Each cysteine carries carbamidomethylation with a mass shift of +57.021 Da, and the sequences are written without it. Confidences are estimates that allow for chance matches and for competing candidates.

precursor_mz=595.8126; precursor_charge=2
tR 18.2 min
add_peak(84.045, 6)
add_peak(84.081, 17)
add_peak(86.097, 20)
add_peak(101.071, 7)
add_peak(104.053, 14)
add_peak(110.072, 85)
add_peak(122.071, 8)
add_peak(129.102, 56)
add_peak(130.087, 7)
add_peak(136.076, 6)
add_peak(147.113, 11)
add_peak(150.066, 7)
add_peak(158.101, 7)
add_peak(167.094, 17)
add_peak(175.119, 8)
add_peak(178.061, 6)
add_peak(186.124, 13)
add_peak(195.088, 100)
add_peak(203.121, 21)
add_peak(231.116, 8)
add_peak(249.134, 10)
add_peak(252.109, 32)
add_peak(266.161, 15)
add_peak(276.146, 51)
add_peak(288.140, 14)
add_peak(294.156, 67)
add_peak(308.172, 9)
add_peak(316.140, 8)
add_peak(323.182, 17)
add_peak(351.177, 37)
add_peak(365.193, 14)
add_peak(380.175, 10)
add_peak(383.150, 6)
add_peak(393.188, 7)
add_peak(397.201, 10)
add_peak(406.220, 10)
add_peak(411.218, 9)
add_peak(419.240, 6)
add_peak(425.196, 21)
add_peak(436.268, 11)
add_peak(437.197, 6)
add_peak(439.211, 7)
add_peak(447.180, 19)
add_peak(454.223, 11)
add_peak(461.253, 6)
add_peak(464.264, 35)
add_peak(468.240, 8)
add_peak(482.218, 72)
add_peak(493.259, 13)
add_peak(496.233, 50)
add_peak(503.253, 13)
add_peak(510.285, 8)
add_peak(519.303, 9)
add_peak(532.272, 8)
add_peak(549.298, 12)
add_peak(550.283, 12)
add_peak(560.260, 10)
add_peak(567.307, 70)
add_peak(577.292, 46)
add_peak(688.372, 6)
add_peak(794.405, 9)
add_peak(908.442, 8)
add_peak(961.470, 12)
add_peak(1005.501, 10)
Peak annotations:
* 147.113 = y1 +K
* 794.405 = y7
* 908.442 = y8 +N
* 1005.501 = y9 +P
* 503.253 = y9++
* 186.124 = b2 +GK
* 129.102 = y1-H2O
* 130.087 = y1-NH3
* 84.045 = immonium Q-NH3
* 84.081 = immonium K-NH3
* 86.097 = immonium L/I
* 101.071 = immonium Q
Proposed peptides: {"GKPNGSDFLQK": "very likely"}
Modified residues: none
Mass error: +1.3 ppm
Intensity explained: 14%
Backbone bonds with an ion: 4 of 10
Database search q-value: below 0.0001
Organism: Echinococcus multilocularis
Precursor neutral mass: 1189.611 Da
Order taken from the database: G1-K2, G5-Q10

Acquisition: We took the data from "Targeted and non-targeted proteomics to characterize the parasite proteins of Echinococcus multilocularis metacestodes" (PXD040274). The origin of the sample is Echinococcus multilocularis. The peptides come from proteins digested with trypsin. Ions fragmented via HCD.